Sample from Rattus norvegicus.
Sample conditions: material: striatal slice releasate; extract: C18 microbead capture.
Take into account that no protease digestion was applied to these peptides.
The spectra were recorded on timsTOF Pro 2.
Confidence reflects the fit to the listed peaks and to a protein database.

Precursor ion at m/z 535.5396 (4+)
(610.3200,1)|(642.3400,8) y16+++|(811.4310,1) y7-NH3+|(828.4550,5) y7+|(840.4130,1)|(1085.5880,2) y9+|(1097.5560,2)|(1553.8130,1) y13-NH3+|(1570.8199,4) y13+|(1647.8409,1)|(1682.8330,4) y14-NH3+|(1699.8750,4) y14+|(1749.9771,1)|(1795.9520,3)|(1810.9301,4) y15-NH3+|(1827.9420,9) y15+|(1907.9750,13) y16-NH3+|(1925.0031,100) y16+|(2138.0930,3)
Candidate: TIPKEERAEKEARRPSLE, 90%
PTMs: none
Molecular formula: C90H155N29O31
Calculated monoisotopic mass: 2138.1444 Da
Precursor mass error: -7.0 ppm
Intensity explained: 92%
Backbone bonds with an ion: 6 of 17
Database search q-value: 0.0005
Observed mass: 2138.129 Da